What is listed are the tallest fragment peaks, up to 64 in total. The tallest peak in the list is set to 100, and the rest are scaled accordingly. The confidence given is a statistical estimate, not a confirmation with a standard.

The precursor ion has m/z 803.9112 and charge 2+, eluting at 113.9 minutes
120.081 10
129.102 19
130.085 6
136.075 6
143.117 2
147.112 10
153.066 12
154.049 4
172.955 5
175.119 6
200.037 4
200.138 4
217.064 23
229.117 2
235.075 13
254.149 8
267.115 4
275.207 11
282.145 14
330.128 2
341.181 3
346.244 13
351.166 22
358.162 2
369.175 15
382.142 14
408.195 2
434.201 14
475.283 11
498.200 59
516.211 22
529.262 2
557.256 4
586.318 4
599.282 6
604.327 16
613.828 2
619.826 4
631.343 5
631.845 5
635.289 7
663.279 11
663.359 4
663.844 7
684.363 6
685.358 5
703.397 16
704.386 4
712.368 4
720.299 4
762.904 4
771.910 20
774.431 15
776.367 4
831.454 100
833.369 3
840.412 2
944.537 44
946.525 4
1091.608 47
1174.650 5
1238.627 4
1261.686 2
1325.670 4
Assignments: 147.11 (y1 +K), 275.21 (y2 +K), 346.24 (y3 +A), 475.28 (y4 +E), 604.33 (y5 +E), 703.40 (y6 +V), 774.43 (y7 +A), 831.45 (y8 +G), 944.54 (y9 +L), 1091.61 (y10 +F), 619.83 (y11^2 +M(+15.99)), 1325.67 (y12 +S), 282.15 (b3 +(-17.03)-QAV), 369.18 (b4 +S), 516.21 (b5 +M(+15.99)), 663.28 (b6 +F), 776.37 (b7 +L), 129.10 (y1-H2O), 130.09 (y1-NH3), 586.32 (y5-H2O), 1174.65 (y11-CH4SO), 351.17 (b4-H2O), 498.20 (b5-H2O), 599.28 (b6-CH4SO), 712.37 (b7-CH4SO), 254.15 (a3), 341.18 (a4), 771.91 (precursor-CH4SO^2), 200.14 (int(AK)), 217.06 (int(SM(+15.99)-H2O)), 229.12 (int(VE)), 235.08 (int(SM(+15.99))), 330.13 (int(EEA)), 358.16 (int(VEE)), 382.14 (int(SM(+15.99)F)), 408.20 (int(M(+15.99)FL)), 120.08 (imm. F)
Matches: {"(-17.03)-QAVSM(+15.99)FLGAVEEAKK": "secure, 99%"}
PTMs: cyclisation to pyroglutamate on the N-terminus and oxidation on M5 | Formula: C71H115N17O23S | Intensity explained: 82% | Cleavages seen: 12 of 14 | Neutral mass: 1605.808 Da | Order taken from the database: Q1-V3

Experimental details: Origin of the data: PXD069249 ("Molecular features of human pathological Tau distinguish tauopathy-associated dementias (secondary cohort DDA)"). Sample: Homo sapiens. Sample details: material: brain tissue, Brodmann area 39; extract: sarkosyl-insoluble fraction; clinical group: corticobasal degeneration. Digestion: trypsin. Note that the data were acquired on Q Exactive HF with HCD fragmentation.